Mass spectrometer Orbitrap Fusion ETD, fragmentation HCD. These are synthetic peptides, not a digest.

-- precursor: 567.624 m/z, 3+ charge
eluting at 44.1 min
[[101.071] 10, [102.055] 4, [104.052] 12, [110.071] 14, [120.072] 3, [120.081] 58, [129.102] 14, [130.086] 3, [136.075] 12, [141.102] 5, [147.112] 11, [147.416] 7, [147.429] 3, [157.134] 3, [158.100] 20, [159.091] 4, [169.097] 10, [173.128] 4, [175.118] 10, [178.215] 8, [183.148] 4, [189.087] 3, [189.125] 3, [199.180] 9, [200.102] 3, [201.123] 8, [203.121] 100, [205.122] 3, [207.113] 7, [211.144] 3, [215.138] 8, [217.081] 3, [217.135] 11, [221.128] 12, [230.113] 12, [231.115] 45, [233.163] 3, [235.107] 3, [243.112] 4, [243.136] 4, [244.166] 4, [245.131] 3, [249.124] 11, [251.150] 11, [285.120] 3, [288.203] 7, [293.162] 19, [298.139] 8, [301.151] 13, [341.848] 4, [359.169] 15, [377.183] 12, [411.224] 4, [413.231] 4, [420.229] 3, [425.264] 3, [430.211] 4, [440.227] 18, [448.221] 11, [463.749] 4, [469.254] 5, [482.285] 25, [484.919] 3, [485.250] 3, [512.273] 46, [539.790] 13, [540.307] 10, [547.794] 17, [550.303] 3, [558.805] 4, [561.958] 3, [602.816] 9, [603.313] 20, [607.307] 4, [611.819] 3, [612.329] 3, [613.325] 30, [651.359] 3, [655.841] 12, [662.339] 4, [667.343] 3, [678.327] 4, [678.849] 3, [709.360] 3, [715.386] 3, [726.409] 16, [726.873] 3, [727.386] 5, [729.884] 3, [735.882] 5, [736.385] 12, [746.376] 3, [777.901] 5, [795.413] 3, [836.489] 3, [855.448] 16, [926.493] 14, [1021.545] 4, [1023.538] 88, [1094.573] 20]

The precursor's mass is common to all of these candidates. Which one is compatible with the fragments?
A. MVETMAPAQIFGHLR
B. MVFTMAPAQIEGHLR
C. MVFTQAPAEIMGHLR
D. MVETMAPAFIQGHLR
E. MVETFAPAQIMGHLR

C, i.e. MVFTQAPAEIMGHLR.

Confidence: 0.99
Fragment annotation: 203.121 (a2), 1023.538 (y9), 120.081 (immonium F), 512.273 (y9^2+), 231.115 (b2), 613.325 (y5), 482.285 (y4), 1094.573 (y10), 603.313 (y11-NH3^2+), 547.794 (y10^2+), 726.409 (y6), 855.448 (y7), 359.169 (int FTQ-H2O), 110.071 (immonium H), 926.493 (y8), 301.151 (int TQA), 104.052 (immonium M), 377.183 (int FTQ), 230.113 (int TQ), 221.128 (int FT-CO), 448.221 (int FTQA), 249.124 (int FT), 217.135 (int IM-CO), 251.150 (int HL), 101.071 (immonium Q), 175.118 (y1), 169.097 (int AP), 602.816 (y11-H2O^2+), 298.139 (int PAE), 215.138 (int EI-CO), 288.203 (y2), 727.386 (y13-H2O^2+ M+1), 735.882 (y13^2+), 141.102 (int AP-CO), 662.339 (y12^2+), 243.136 (int EI), 411.224 (int PAEI), 678.327 (b6), 102.055 (immonium E), 463.749 (y8^2+), 200.102 (int QA), 611.819 (y11^2+), 612.329 (y11^2+ M+1), 425.264 (y3), 245.131 (int IM), 561.958 (precursor-NH3^3+), 726.873 (y13-H2O^2+)